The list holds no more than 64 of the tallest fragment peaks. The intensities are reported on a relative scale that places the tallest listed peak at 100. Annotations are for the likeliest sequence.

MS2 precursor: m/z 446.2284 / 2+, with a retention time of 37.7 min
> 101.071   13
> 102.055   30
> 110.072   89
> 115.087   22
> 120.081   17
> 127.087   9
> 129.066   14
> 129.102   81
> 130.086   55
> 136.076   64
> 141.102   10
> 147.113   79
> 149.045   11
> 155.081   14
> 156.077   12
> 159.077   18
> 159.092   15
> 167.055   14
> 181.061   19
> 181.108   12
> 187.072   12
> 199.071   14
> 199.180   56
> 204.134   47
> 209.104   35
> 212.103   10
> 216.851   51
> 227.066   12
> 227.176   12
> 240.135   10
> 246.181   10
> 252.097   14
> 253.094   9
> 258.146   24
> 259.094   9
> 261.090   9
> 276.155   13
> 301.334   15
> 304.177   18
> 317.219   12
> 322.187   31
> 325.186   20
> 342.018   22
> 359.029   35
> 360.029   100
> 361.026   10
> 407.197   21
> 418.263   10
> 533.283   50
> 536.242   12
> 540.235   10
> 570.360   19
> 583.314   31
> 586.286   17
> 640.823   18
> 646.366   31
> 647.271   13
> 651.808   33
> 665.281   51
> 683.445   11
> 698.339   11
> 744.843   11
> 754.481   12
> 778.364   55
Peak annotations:
129.102,y1-H2O
147.113,y1
199.180,a2
778.364,y6
130.086,y1-NH3
665.281,y5
102.055,Imm-E
258.146,y2-H2O
407.197,y3
647.271,y5-H2O
276.155,y2
536.242,y4
227.176,b2
Likeliest peptide: ILEEMEK - confident
PTMs: none
Mass error: +0.4 ppm
Explained intensity: 31%
Order taken from the database: none
Likely also present: HAIPNLVK [z=2] - b2 209.104, y2 246.181, b3 322.187, b5 533.283, y5 570.360, b6 646.366, y6 683.445, y7 754.481

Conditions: The specimen is from Mus musculus. Sample details: strain: C57BL/10J; extract: SDS lysate, MED FASP LysC and trypsin digest. Peptides were generated by digestion with trypsin. Acquisition: HCD on Q Exactive HF.